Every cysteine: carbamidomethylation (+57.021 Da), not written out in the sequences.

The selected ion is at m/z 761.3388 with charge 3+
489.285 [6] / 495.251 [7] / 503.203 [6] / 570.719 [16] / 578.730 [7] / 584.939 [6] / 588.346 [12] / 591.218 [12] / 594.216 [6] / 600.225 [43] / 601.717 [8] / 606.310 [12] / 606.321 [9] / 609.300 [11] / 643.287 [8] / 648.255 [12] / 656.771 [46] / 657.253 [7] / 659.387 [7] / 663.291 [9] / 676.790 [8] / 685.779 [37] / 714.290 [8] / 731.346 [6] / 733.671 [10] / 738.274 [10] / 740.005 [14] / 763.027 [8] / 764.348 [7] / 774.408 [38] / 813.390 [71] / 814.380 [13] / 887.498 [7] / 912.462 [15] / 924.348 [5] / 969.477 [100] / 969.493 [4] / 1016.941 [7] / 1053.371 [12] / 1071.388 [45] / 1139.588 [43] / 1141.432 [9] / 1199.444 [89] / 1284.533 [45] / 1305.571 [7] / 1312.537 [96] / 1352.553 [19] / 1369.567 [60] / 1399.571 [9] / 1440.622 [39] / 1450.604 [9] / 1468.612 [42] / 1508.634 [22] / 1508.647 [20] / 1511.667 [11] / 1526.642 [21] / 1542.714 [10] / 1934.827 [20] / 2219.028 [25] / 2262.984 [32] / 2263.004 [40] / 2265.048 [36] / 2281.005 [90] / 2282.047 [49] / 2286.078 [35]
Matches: {"DNGHQGEWM(ox)AGLGVGFNFGGSK at M+1": 0.80, "another sequence or form": 0.20}
Observed mass: 2280.995 Da (M+1 peak)
Ions assigned:
y10 969.477
b12 1312.537
precursor 2281.005
b11 1199.444
y8 813.390
b13 1369.567
b12(2+) 656.771
b9 1071.388
a12 1284.533
b11(2+) 600.225
y12 1139.588
b14 1468.612
a14 1440.622
b15-17 1508.634
b13-17 1352.553
y9 912.462
b9-18 1053.371
b6-18 591.218
b12-17(2+) 648.255
y6 609.300
b7 738.274
b14-18 1450.604
y5 495.251
b8 924.348

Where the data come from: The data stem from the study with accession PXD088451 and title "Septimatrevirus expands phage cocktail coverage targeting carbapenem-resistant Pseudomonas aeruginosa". Proteins were proteolysed with trypsin. Instrument | timsTOF HT.